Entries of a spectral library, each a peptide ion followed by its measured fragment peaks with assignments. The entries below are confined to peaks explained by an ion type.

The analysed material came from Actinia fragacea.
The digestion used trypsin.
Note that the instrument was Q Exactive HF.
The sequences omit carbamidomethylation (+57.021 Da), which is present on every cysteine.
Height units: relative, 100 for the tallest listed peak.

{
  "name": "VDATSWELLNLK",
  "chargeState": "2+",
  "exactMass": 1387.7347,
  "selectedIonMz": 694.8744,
  "mz": [102.055, 129.102, 147.112, 159.091, 173.092, 187.070, 187.107, 215.102, 258.141, 286.138, 369.175, 374.238, 487.322, 600.403, 729.443, 915.520, 1002.555, 1174.635],
  "intensity": [15, 31, 22, 25, 15, 15, 27, 100, 17, 32, 16, 42, 16, 20, 29, 39, 41, 20],
  "ann": ["imm. E", "y1-H2O", "y1", "imm. W", "int AT", "int DA", "a2", "b2", "a3", "b3", "b4-H2O", "y3", "y4", "y5", "y6", "y7", "y8", "y10"]
}
Chance of being right: 99%

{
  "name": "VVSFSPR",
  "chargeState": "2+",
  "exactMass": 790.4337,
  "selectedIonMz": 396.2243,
  "mz": [112.087, 120.081, 158.093, 159.112, 171.149, 175.119, 185.092, 187.107, 199.144, 207.112, 235.107, 254.160, 255.144, 272.171, 342.176, 359.203, 506.271, 575.290, 576.274, 593.302, 674.359, 692.371],
  "intensity": [2, 7, 3, 1, 56, 7, 1, 2, 15, 3, 2, 1, 16, 39, 5, 6, 8, 3, 1, 100, 3, 14],
  "ann": ["imm. R-NH3", "imm. F", "y1-NH3", "int VS-CO", "a2", "y1", "int SP", "int VS", "b2", "int SF-CO", "int SF", "y2-H2O", "y2-NH3", "y2", "y3-NH3", "y3", "y4", "y5-H2O", "y5-NH3", "y5", "y6-H2O", "y6"]
}
Chance of being right: 99%